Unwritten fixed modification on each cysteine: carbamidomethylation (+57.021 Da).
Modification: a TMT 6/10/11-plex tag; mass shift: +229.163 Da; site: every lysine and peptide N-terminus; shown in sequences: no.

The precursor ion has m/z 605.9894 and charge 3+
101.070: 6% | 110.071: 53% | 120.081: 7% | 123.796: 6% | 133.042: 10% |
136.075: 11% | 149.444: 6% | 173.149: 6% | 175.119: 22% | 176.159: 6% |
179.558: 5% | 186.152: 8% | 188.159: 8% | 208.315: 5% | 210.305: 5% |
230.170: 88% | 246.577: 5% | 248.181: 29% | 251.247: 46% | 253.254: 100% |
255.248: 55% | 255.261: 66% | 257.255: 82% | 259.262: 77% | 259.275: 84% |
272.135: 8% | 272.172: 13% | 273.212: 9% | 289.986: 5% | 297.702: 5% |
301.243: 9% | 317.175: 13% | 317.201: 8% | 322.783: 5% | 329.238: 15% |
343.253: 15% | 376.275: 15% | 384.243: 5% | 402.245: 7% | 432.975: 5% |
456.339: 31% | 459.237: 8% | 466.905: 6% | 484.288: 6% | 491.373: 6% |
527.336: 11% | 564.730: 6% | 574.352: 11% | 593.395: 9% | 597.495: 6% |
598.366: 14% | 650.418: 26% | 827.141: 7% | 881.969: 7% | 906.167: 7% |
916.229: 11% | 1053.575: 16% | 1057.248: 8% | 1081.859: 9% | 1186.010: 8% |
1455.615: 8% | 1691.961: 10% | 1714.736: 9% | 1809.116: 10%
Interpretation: LLHGMCYNPVINR [0.99]
Modified residues: only the fixed ones; Molecular formula: C77[13C]4H131N22[15N]O20S2; Explained intensity: 25%; Bonds covered: 7 of 12; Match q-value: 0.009; Source protein: Ubiquinone biosynthesis O-methyltransferase, mitochondrial (MGAL_10B026413, A0A8B6CP59); Location: 274-286; Species: Mytilus galloprovincialis; Neutral mass: 1814.946 Da; Residues the ladder does not order: M5-N8, P9-V10, I11-N12
Identified fragments: 175.119 y1 | 402.245 y3 | 598.366 y5 | 343.253 b1 | 456.339 b2 | 593.395 b3 | 650.418 b4 | 272.135 y2-17 | 484.288 y4-17 | 110.071 imm(H) | 133.042 imm(C(cam)) | 136.075 imm(Y) | 230.170 tag ion

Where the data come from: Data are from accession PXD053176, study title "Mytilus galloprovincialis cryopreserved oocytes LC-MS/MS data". Origin (species): Mytilus galloprovincialis. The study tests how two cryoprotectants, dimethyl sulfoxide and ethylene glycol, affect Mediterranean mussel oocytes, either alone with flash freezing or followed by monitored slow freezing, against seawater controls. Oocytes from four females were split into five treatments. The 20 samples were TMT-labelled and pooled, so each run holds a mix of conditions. The protease used was trypsin. Instrument of acquisition: LTQ Orbitrap Elite.